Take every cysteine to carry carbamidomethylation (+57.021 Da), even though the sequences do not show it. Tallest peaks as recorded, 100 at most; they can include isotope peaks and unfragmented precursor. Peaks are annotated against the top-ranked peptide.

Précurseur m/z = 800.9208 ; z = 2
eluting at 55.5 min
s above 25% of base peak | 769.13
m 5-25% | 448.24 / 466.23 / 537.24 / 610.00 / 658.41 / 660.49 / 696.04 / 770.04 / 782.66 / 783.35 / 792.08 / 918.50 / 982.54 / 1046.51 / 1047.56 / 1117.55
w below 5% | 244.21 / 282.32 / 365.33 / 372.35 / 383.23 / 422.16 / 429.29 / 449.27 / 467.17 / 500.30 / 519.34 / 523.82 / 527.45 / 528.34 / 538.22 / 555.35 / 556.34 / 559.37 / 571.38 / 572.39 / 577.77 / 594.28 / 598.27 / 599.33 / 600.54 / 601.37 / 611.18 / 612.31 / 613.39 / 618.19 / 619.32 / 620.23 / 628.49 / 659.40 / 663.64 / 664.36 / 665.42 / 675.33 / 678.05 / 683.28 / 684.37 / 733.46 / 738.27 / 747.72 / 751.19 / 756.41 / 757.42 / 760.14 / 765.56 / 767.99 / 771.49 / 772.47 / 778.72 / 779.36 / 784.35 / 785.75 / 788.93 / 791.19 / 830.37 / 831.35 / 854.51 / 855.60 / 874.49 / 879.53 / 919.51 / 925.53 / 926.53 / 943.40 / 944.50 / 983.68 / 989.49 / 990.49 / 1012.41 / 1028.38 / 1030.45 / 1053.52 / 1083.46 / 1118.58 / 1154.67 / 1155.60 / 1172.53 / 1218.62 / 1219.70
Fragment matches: 244.21: y2 +PK, 429.29: y4 +GK, 500.30: y5 +A, 571.38: y6 +A, 658.41: y7 +S, 771.49: y8 +L, 918.50: y9 +M[Oxidation], 989.49: y10 +A, 1046.51: y11 +G, 523.82: y11 2+, 1117.55: y12 +A, 559.37: y12 2+, 1218.62: y13 +T, 610.00: y13 2+, 660.49: y14 2+ +T, 696.04: y15 2+ +A, 612.31: b7, 683.28: b8 +A, 830.37: b9 +M[Oxidation], 943.40: b10 +L, 466.23: b5-H2O, 537.24: b6-H2O, 594.28: b7-H2O, 792.08: parent-H2O 2+, 572.39: y6 isotope, 613.39: b7 isotope, 659.40: y7 isotope, 684.37: b8 isotope, 772.47: y8 isotope, 831.35: b9 isotope, 919.51: y9 isotope, 944.50: b10 isotope, 990.49: y10 isotope, 1047.56: y11 isotope, 1118.58: y12 isotope, 1219.70: y13 isotope
Proposed sequence: [Gln->pyro-Glu]-QVATTAGAM[Oxidation]LSAAGKPK
Estimated confidence: 99%
Competing matches: none
Chemical formula: C68H117N19O23S
Calculated monoisotopic mass: 1599.8290 Da
Share of listed intensity explained: 42%
Backbone bonds with an ion: 13 of 16
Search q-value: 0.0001

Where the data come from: organism=Magallana gigas. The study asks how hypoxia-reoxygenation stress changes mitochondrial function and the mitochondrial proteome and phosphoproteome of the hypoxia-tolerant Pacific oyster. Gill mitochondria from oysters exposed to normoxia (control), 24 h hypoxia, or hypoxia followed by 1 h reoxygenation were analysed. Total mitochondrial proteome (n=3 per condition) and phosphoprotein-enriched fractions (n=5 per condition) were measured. Recorded for this sample: material: gill mitochondria; extract: phosphoprotein-enriched mitochondrial proteins. Digested with trypsin. The fragmentation method was CID. Fragments were measured at unit resolution, so match them within 0.5 m/z.